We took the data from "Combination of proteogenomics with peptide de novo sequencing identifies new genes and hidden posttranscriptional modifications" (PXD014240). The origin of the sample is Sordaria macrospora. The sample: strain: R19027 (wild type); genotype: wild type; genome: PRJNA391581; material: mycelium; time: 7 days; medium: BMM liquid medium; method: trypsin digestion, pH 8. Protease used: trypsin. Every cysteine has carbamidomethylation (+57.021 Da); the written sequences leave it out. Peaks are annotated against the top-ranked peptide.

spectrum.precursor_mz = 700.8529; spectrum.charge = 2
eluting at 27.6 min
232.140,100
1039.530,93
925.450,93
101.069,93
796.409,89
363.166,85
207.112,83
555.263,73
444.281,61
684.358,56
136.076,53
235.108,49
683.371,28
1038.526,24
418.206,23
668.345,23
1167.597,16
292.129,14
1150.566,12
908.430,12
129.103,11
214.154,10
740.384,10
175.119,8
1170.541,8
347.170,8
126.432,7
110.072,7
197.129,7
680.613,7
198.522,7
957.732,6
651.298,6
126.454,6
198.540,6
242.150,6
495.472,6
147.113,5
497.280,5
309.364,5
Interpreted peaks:
immonium H	110.072
immonium Y	136.076
y1	175.119
a2	207.112
int QI-CO	214.154
y2	232.140
b2	235.108
int QI	242.150
int YQ	292.129
y3	347.170
b3	363.166
y4	418.206
y5	555.263
y6	668.345
y8	796.409
y9-NH3	908.430
y9	925.450
y10	1038.526
Top hit: AYQIEGAIHADGR - 0.99
Error: +4.9 ppm; Explained intensity: 62%; Bond coverage: 10 of 12; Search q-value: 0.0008; From protein: beta-glucosidase (SMACR_02293, A0A8S8ZHS7); Position in protein: 15-27; Protein's organism: Sordaria macrospora; Precursor neutral mass: 1399.691 Da; Peptide ends: one end was not made by the enzyme; Residues whose order the peaks leave open: A1-Y2, G6-A7